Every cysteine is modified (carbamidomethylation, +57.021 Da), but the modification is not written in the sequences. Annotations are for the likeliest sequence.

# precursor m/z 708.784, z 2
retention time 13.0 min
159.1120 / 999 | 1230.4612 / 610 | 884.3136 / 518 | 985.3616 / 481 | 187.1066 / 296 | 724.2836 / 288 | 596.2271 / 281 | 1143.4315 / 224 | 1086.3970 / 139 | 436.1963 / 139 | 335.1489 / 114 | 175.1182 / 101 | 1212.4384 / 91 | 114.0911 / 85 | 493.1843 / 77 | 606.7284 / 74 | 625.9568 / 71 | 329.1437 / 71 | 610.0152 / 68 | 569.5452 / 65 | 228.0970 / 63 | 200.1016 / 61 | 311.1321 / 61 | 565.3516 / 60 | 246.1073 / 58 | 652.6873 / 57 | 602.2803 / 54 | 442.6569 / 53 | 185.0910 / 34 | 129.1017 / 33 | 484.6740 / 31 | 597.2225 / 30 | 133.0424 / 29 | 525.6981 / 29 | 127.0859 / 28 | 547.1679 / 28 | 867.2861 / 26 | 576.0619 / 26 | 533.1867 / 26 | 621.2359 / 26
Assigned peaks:
- 175.1182: y1
- 335.1489: y2
- 436.1963: y3
- 596.2271: y4
- 724.2836: y5
- 884.3136: y6
- 442.6569: y6(2+)
- 985.3616: y7
- 493.1843: y7(2+)
- 1086.3970: y8
- 1143.4315: y9
- 1230.4612: y10
- 187.1066: b2
- 867.2861: y6-NH3
- 484.6740: y7-NH3(2+)
- 1212.4384: y10-H2O
- 606.7284: y10-H2O(2+)
- 159.1120: a2
- 228.0970: internal SGT-H2O
- 246.1073: internal SGT
- 133.0424: imm(C(cam))
Assignment: SVSGTTCQCTCR
Probability correct: 0.99
Chemical formula: C51H89N19O22S3
Calculated mass: 1415.5592 Da
Explained intensity: 84%
Backbone bonds with an ion: 10 of 11
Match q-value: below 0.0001
Order not shown by the fragments: S1-V2

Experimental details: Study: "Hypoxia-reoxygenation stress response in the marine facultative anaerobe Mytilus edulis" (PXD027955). Sample source (organism): Mytilus edulis. Recorded for this sample: material: digestive gland mitochondria; extract: phosphoprotein enrichment; treatment: normoxic control. Digestion: trypsin. MS/MS acquired on Q Exactive.